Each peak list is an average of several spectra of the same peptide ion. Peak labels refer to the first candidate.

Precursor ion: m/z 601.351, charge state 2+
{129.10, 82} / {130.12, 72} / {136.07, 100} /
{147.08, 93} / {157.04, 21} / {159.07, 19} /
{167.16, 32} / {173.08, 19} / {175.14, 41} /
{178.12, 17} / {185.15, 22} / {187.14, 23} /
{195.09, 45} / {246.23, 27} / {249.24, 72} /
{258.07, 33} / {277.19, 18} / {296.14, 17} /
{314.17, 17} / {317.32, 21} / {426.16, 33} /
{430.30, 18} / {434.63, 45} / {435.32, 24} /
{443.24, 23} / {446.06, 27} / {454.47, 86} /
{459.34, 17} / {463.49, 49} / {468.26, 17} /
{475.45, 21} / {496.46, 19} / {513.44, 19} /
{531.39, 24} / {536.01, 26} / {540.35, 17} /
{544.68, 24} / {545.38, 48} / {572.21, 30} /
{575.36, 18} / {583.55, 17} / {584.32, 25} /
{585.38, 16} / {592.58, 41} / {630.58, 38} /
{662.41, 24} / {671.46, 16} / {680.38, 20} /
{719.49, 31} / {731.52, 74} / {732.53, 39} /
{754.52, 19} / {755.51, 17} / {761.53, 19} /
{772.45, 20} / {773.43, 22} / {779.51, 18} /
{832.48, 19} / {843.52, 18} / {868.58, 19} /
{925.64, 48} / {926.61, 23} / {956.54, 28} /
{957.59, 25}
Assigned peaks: 147.08 y(1) +K; 246.23 y(2) +V; 317.32 y(3) +A; 430.30 y(4) +I; 531.39 y(5) +T; 630.58 y(6) +V; 731.52 y(7) +T; 868.58 y(8) +H; 925.64 y(9) +G; 463.49 y(9)²⁺; 277.19 b(2) +LY; 572.21 b(5) +GHT; 671.46 b(6) +V; 772.45 b(7) +T; 956.54 b(9) +IA; 129.10 y(1)-H2O; 754.52 b(7)-H2O; 249.24 a(2); 443.24 a(4); 592.58 prec-H2O²⁺; 136.07 Y immonium; 732.53 y(7) iso1; 926.61 y(9) iso1
Shortlist:
1. LYGHTVTIAVK: confident, 99%
Mods: none
Formula: C56H92N14O15
Explained intensity: 46%
Stretches of unproven order: L1-Y2

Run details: The analysed material came from Zea mays. Fragmentation = HCD. Low-resolution MS/MS; allow 0.5 m/z on fragment masses.